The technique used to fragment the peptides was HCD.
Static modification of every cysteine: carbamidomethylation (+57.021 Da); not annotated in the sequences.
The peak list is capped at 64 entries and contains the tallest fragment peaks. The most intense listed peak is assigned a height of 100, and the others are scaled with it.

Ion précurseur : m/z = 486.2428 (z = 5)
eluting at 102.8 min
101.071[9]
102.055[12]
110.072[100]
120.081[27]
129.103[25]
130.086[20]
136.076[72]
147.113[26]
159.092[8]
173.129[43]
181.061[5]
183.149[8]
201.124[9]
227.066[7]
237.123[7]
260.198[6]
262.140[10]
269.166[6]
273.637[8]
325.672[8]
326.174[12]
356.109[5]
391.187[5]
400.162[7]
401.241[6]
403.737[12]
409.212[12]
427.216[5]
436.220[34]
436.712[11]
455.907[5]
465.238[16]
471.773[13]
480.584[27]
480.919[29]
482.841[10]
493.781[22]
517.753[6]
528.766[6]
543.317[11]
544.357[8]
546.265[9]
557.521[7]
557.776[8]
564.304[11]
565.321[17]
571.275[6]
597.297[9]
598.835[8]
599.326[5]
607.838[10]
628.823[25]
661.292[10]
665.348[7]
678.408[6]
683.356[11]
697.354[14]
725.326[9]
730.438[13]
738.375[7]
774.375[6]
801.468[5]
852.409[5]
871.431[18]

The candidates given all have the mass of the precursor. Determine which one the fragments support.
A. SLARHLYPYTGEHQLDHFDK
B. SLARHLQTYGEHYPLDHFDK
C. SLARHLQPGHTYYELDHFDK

Answer: B, SLARHLQTYGEHYPLDHFDK. b and y ions matched: 10 for A, 19 for B and 11 for C.

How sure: 99%
Marked peaks: [(147.11, "y1 +K"), (262.14, "y2 +D"), (409.21, "y3 +F"), (546.27, "y4 +H"), (273.64, "y4(2+)"), (661.29, "y5 +D"), (774.38, "y6 +L"), (871.43, "y7 +P"), (436.22, "y7(2+)"), (517.75, "y8(2+) +Y"), (391.19, "y9(3+) +H"), (201.12, "b2 +SL"), (565.32, "b5 +ARH"), (678.41, "b6 +L"), (403.74, "b7(2+) +Q"), (564.30, "b10(2+) +TYG"), (628.82, "b11(2+) +E"), (697.35, "b12(2+) +H"), (465.24, "b12(3+)"), (129.10, "y1-H2O"), (130.09, "y1-NH3"), (427.22, "y7-H2O(2+)"), (173.13, "a2"), (482.84, "parent-NH3(5+)"), (326.17, "int. PLD"), (400.16, "int. DHF"), (725.33, "int. PLDHFD"), (101.07, "imm Q"), (102.06, "imm E"), (110.07, "imm H"), (120.08, "imm F"), (136.08, "imm Y")]